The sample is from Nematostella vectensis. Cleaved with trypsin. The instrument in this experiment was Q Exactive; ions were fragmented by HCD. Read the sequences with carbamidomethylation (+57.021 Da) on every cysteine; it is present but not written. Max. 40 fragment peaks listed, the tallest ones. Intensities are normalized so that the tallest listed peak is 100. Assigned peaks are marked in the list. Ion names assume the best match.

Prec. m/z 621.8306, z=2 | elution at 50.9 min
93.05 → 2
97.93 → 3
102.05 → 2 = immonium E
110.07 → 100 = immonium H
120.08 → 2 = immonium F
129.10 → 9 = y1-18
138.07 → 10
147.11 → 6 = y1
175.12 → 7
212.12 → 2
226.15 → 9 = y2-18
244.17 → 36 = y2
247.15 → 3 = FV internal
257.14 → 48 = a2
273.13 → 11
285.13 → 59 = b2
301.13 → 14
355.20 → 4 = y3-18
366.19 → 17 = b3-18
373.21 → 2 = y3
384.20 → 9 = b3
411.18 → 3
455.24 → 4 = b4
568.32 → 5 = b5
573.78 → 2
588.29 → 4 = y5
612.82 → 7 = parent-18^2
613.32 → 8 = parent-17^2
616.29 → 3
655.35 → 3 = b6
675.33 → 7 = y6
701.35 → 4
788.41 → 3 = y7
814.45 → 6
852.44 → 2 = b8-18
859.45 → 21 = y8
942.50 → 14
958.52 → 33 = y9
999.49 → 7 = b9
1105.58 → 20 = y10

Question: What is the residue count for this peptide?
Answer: Residue count: 11.

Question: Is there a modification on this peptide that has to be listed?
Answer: No, none.

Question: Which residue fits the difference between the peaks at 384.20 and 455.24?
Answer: The spacing comes out at 71.04. That corresponds to alanine (A), residue mass 71.04.

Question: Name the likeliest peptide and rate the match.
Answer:
#1 HFVALSTNEPK, probability 99%

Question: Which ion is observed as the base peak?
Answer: m/z 110.07: immonium H, the immonium ion of histidine.

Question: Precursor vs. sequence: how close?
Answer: The theoretical m/z is 621.8275, which gives an error of +5.0 ppm.

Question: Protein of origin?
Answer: Glucose-6-phosphate isomerase (NEMVEDRAFT_v1g189712, A7SGU1), residues 242 to 252.

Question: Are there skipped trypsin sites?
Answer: None present.